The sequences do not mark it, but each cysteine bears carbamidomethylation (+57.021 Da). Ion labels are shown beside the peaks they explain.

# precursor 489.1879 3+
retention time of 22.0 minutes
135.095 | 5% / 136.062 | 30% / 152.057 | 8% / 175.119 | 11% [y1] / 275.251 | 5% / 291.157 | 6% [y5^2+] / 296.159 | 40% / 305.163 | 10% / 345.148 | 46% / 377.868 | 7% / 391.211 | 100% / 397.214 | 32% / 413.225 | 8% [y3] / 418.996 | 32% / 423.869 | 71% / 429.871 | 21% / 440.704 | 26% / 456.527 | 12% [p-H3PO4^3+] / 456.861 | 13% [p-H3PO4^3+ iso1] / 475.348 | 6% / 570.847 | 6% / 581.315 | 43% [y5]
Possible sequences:
- S(ph)RS(ph)RAS(ph)PATHR, probability 45%
Observed mass: 1464.542 Da

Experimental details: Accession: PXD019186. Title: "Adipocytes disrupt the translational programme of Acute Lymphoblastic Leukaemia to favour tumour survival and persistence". Organism(s): Homo sapiens. Recorded for this sample: strain: Nalm-6; material: leukaemia cells isolated from co-culture; health: acute lymphoblastic leukaemia; medium: RPMI 1640 with 10% FBS; extract: phosphopeptides (TiO2 enrichment). The peptides result from digestion with trypsin. Mass spectrometer: Q Exactive.